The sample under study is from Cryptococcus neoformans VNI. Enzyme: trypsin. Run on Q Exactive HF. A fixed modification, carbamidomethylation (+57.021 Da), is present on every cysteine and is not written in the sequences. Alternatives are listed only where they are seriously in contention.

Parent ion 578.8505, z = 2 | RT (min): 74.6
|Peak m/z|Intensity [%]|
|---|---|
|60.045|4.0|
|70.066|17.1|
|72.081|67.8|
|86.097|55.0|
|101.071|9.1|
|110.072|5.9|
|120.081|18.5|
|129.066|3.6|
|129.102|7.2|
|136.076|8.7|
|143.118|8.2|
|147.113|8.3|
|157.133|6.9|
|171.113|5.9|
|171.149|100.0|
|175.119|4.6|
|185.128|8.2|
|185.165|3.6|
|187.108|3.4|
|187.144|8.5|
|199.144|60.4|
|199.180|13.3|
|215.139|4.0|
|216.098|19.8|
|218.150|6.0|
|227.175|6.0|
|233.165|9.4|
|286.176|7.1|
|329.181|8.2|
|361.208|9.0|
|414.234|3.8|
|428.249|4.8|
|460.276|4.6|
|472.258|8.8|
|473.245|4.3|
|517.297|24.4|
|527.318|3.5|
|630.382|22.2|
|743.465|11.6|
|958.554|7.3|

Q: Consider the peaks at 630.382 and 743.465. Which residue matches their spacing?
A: Gap: 113.083 | Match: leucine or isoleucine (L/I) | Residue mass: 113.084

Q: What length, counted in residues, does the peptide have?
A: Number of residues: 11.

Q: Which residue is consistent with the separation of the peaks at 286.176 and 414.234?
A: Difference 128.058, in line with glutamine (Q) (residue mass 128.059).

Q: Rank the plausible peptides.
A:
  VVSQLLGVE(+14.02)AK	high

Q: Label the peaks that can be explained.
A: y1 (147.113), y2 (218.150), y3 (361.208), y4 (460.276), y5 (517.297), y6 (630.382), y7 (743.465), y9 (958.554), b2 (199.144), b3 (286.176), b4 (414.234), b5 (527.318), y1-H2O (129.102), a2 (171.149), internal LG-CO (143.118), internal LG (171.113), internal VS (187.108), internal LL-CO (199.180), internal SQ (216.098), internal LL (227.175), internal SQL (329.181), internal VSQL (428.249), imm(S) (60.045), imm(V) (72.081), imm(L/I) (86.097), imm(Q) (101.071)